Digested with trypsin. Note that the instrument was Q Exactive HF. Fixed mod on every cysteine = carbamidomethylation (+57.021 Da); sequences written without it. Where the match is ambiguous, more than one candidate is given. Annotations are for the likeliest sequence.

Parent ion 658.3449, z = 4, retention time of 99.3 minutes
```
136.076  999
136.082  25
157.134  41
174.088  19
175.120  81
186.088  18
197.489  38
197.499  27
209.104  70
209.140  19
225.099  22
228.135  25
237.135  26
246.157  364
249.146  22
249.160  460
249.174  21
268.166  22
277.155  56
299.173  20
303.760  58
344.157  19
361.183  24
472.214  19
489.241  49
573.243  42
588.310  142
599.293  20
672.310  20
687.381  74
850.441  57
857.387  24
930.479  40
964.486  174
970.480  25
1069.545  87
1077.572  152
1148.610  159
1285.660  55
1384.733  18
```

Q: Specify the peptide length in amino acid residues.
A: The peptide has 24 residues.

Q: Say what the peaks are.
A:
- Y immonium, 136.076
- y1, 175.120
- int GAG, 186.088
- int HA, 209.104
- int HV-CO, 209.140
- int SH, 225.099
- int LN, 228.135
- int HV, 237.135
- y2, 246.157
- a2, 249.160
- b2, 277.155
- int AIN, 299.173
- y3-NH3, 344.157
- y3, 361.183
- y4-NH3, 472.214
- y4, 489.241
- y5, 588.310
- y6, 687.381
- y7, 850.441
- y8, 964.486
- y9, 1077.572
- y10, 1148.610
- y11, 1285.660
- y12, 1384.733

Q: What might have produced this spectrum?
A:
1. YLNSFSHVGAGIVHAINYVVQDAR (99%)

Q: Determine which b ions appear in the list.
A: b2.

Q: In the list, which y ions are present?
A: y1, y2, y3, y4, y5, y6, y7, y8, y9, y10, y11 and y12.